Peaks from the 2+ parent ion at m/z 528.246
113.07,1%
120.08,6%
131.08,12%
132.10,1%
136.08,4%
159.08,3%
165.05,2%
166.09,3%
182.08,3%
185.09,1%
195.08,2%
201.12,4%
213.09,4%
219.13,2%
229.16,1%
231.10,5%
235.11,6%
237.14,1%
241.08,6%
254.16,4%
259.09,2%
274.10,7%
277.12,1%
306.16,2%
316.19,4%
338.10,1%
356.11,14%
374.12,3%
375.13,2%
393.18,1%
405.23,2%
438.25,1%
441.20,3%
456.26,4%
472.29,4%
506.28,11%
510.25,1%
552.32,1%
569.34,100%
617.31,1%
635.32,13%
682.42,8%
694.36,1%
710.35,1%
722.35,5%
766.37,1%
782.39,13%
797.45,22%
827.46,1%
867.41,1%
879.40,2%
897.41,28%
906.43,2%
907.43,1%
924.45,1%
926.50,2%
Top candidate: SADFETVRM (confidence 0.99)
Bonds covered: 7 of 8; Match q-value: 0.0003; Protein match: Actin-related protein 2 (ACTR2, P61160); Position in protein: 207-215; Protein's organism: Homo sapiens; Observed mass: 1054.477 Da
Peak assignments:
immonium F	120.08
a2	131.08
b2	159.08
b3	274.10
y2	306.16
y3	405.23
y4	506.28
y5-18	617.31
y5	635.32
y6	782.39
y7-18	879.40
y7	897.41
b8	906.43
Likely interfering peptide: EEDLPRPSI, charge 2, m/z 528.27; its peaks: y1 132.10, y2 219.13, b2 259.09, y3 316.19, b3 374.12, y4 472.29, y5 569.34, y6 682.42, y7 797.45, b8 924.45, y8 926.50

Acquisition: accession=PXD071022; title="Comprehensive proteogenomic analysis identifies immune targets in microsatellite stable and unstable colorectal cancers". The sample originates from Homo sapiens. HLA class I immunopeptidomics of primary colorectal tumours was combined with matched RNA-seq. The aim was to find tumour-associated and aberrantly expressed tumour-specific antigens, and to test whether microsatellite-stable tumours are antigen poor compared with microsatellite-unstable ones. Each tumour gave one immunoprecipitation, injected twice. Recorded for this sample: material: primary tumor tissue (rectum); clinical group: rectum adenocarcinoma; extract: HLA class I peptides (W6/32 immunoprecipitation). The peptides were analyzed without enzymatic digestion. The peptides were measured on Orbitrap Ascend.